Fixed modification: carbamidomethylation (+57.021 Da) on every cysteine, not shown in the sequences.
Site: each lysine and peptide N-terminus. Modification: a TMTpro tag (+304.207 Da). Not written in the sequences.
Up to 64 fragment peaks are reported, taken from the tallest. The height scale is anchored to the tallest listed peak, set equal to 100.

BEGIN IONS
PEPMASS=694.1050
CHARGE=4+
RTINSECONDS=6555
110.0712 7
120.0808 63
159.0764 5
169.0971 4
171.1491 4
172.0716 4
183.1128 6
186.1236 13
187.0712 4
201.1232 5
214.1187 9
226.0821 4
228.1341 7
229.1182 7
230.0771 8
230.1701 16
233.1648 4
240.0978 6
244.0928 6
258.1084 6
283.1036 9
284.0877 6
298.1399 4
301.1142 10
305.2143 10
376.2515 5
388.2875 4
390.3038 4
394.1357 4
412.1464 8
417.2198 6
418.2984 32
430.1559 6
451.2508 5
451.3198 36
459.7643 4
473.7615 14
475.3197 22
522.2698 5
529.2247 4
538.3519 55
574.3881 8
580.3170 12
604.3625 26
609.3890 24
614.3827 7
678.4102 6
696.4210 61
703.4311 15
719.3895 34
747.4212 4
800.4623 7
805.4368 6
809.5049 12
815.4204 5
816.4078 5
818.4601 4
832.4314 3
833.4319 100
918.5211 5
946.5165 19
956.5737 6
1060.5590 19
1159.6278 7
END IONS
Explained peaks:
451.3198: y1 +K
614.3827: y2 +Y
800.4623: y3 +W
376.2515: b1 +A
475.3197: b2 +V
574.3881: b3 +V
703.4311: b4 +E
110.0712: imm(H)
120.0808: imm(F)
305.2143: tag ion
Candidates: {"AVVEFEVNEDDVDAHWYK": "90%"}
Formula: C114[13C]14H187N25[15N]4O39 | Backbone bonds with an ion: 7 of 17 | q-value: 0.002 | Protein match: Titin (TTN, Q8WZ42) | Taxon: Homo sapiens
Probably co-isolated: LGEDNINVVEGNEQFISASK (4+, m/z 693.62): y2 538.3519, b3 604.3625, y3 609.3890, y4 696.4210, b4 719.3895, y5 809.5049, b5 833.4319, b6 946.5165, y6 956.5737, b7 1060.5590, b8 1159.6278

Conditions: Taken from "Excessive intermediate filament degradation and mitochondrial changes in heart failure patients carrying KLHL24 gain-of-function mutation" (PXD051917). organism=Homo sapiens. The protein sample was treated with trypsin for digestion. Acquired on Orbitrap Exploris 480 with HCD.